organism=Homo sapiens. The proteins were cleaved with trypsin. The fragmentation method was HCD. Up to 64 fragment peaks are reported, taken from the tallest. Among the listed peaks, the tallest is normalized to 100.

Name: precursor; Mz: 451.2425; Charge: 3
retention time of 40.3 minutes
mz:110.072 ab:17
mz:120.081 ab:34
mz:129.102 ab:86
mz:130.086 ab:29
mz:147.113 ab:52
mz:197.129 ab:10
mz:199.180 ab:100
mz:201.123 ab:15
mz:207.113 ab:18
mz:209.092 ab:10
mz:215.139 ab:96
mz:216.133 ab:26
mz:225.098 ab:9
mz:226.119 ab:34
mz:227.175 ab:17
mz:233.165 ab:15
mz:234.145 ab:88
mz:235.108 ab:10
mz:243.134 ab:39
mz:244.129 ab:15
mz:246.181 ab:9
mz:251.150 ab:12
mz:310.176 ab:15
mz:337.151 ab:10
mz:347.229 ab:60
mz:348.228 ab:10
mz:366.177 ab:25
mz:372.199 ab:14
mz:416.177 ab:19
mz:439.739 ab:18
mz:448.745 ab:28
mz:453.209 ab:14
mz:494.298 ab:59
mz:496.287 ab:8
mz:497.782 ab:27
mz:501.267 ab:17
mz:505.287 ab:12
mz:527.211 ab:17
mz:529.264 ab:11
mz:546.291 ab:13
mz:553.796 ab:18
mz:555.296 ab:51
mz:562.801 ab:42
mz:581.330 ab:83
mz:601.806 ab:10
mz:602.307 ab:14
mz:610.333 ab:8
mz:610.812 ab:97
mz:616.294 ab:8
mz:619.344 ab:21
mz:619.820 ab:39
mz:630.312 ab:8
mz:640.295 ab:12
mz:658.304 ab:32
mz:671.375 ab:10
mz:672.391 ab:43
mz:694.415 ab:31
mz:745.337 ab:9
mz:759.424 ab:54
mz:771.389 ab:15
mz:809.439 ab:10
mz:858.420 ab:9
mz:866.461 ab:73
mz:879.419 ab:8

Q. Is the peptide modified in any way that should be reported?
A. Yes. Reportable: deamidation on N3.

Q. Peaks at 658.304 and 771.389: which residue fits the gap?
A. Gap 113.085: leucine or isoleucine (L/I), residue mass 113.084.

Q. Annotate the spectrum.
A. 147.113 -> y1, 234.145 -> y2, 347.229 -> y3, 494.298 -> y4, 581.330 -> y5, 694.415 -> y6, 809.439 -> y7, 866.461 -> y8, 497.782 -> y9^2, 555.296 -> y10^2, 619.820 -> y11^2, 243.134 -> b2, 658.304 -> b6, 771.389 -> b7, 858.420 -> b8, 129.102 -> y1-H2O, 130.086 -> y1-NH3, 216.133 -> y2-H2O, 546.291 -> y10-H2O^2, 610.812 -> y11-H2O^2, 640.295 -> b6-H2O, 215.139 -> a2, 630.312 -> a6, 201.123 -> int LS, 207.113 -> int SF-CO, 235.108 -> int SF, 244.129 -> int N[Deamidated]K, 416.177 -> int N[Deamidated]KGD, 120.081 -> imm(F)

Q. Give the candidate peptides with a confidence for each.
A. LEN[Deamidated]KGDLSFLSK
Posterior probability: 99%

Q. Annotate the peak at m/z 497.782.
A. m/z 497.782 is identified as y9^2, representing the last 9 residues (KGDLSFLSK), charge 2+.

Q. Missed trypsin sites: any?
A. 1 found, after K4.